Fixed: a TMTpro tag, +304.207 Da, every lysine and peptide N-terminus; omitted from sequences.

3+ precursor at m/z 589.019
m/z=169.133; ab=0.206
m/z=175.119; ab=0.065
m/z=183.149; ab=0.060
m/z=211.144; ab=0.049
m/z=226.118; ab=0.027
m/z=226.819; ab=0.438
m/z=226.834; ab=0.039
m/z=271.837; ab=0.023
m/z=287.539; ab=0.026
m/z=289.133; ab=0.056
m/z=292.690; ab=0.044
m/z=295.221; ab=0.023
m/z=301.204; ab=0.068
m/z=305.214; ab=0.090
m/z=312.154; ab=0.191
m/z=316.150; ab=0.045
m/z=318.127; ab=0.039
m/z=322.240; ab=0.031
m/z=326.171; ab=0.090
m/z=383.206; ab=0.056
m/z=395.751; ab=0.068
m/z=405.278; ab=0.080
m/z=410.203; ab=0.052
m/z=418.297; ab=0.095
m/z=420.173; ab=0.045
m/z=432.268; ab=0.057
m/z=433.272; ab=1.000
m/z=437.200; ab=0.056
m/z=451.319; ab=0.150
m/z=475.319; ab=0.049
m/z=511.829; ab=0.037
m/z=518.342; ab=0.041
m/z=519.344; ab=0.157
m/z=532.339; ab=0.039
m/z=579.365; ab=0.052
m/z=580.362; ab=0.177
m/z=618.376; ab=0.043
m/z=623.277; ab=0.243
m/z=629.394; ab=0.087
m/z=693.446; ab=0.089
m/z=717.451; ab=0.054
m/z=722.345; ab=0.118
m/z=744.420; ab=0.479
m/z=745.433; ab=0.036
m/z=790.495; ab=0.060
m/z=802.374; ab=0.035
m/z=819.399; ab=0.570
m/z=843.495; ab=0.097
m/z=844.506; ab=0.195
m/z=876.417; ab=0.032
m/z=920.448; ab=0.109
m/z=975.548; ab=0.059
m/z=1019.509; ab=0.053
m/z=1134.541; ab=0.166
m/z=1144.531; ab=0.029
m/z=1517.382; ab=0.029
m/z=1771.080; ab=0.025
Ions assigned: 451.319 = y1 +K | 580.362 = y2 +E | 693.446 = y3 +I | 790.495 = y4 +P | 395.751 = y4^2 | 418.297 = b1 +I | 519.344 = b2 +T | 844.506 = b5 +PLD | 975.548 = b6 +M | 305.214 = tag ion
First choice: ITPLDMPIEK
Posterior probability: 50%
Other candidates: LTPLDMPIEK (confidence 50%)
The sequence fits with Ile and with Leu.
Precursor neutral mass: 1764.035 Da
Probable co-eluting peptide: QPVDVTPVWMMR (3+), giving 175.119 = y1 | 437.200 = y3 | 623.277 = y4 | 629.394 = b3 | 722.345 = y5 | 744.420 = b4 | 819.399 = y6 | 920.448 = y7 | 1019.509 = y8 | 1134.541 = y9

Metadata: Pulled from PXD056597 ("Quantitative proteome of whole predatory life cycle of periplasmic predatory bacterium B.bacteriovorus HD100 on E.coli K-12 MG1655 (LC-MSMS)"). The material is from Bdellovibrio bacteriovorus HD100. Recorded for this sample: strain: HD100 and K-12 MG1655; material: cell pellet; genotype: wild type; medium: Ca/HEPES buffer. Digest: trypsin. Instrument = Orbitrap Fusion Lumos.